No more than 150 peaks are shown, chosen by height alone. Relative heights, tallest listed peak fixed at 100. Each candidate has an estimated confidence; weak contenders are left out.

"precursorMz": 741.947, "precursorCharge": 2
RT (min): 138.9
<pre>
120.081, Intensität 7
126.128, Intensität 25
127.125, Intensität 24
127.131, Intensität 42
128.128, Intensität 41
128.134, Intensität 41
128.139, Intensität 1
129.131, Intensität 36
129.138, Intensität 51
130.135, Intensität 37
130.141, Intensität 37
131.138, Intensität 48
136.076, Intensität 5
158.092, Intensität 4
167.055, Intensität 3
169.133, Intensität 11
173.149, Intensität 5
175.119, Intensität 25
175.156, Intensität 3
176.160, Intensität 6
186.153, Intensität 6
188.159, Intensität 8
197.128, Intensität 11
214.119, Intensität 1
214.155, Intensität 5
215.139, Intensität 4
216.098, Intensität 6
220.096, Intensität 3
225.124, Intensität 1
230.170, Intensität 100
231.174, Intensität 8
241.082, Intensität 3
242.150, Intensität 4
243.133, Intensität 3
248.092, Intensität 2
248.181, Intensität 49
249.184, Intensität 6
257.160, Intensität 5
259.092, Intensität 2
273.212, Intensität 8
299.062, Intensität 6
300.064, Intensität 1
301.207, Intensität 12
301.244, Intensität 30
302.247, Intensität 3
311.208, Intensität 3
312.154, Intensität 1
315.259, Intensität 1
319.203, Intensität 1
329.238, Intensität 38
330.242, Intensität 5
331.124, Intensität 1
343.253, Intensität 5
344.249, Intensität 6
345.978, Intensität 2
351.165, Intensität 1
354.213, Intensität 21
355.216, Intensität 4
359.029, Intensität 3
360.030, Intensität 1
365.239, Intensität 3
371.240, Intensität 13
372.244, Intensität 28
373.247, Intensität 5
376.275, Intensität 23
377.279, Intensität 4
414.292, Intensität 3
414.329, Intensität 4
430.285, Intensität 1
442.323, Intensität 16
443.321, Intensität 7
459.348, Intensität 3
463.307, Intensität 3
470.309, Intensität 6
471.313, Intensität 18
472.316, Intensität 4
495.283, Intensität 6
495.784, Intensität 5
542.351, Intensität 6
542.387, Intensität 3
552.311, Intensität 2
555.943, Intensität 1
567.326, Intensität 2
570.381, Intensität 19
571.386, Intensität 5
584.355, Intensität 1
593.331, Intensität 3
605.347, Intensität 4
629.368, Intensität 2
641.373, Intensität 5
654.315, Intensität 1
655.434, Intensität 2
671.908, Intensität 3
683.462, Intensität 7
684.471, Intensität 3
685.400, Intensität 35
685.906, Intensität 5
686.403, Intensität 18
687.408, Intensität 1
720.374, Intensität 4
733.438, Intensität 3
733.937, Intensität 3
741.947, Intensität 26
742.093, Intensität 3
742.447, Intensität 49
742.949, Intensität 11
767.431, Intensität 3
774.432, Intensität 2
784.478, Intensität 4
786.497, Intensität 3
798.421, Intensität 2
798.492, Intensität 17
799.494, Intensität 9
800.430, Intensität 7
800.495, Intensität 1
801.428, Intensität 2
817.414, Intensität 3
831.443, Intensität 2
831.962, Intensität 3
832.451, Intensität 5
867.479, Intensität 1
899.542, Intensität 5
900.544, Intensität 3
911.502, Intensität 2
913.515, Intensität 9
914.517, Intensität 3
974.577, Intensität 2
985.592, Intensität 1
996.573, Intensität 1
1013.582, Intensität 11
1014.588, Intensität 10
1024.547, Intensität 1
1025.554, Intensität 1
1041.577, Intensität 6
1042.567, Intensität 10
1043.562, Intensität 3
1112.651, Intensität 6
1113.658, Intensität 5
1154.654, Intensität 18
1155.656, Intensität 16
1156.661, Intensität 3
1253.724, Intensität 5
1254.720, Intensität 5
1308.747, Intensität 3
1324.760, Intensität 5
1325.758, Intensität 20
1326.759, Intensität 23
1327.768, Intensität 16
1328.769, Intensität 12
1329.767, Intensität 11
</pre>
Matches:
  (tmt)-VIQLDTNVPVR: 0.99
Modified residues: a TMT 6/10/11-plex tag on the N-terminus | Formula: C63[13C]4H116N17[15N]O19 | Calculated monoisotopic mass: 1481.8769 Da | Matched intensity: 62% | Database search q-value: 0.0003 | Protein match: Intermembrane lipid transfer protein VPS13A (VPS13A, Q96RL7) | Protein positions: 2594-2604
Identified fragments:
126.128,reporter ion
127.125,reporter ion
127.131,reporter ion
128.128,reporter ion
128.134,reporter ion
128.139,reporter ion
129.131,reporter ion
129.138,reporter ion
130.135,reporter ion
130.141,reporter ion
131.138,reporter ion
158.092,y1-NH3
175.119,y1
230.170,tag ion
231.174,tag ion isotope
257.160,y2-NH3
301.244,a1
302.247,a1 isotope
329.238,b1
330.242,b1 isotope
331.124,internal DTN
354.213,y3-NH3
355.216,y3-NH3 isotope
371.240,y3
414.329,a2
442.323,b2
470.309,y4
542.387,a3
567.326,y5-NH3
570.381,b3
571.386,b3 isotope
584.355,y5
683.462,b4
684.471,b4 isotope
685.400,y6
686.403,y6 isotope
687.408,y6 2nd isotope
733.438,prec-NH3++
733.937,prec-NH3++ isotope
741.947,prec++
798.492,b5
799.494,b5 isotope
800.430,y7
800.495,b5 2nd isotope
801.428,y7 isotope
899.542,b6
900.544,b6 isotope
913.515,y8
914.517,y8 isotope
985.592,a7
1013.582,b7
1014.588,b7 isotope
1024.547,y9-NH3
1025.554,y9-NH3 isotope
1041.577,y9
1112.651,b8
1113.658,b8 isotope
1154.654,y10
1155.656,y10 isotope
1156.661,y10 2nd isotope

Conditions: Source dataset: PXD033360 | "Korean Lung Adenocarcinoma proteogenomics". Organism: Homo sapiens. Sample details: material: lung tissue; clinical group: never-smoker lung adenocarcinoma without EGFR or ALK alteration; extract: tryptic peptides, high-pH reversed-phase fraction, global proteome; fraction: 6. Proteins were digested with trypsin. Note that the data were acquired on Q Exactive with HCD fragmentation.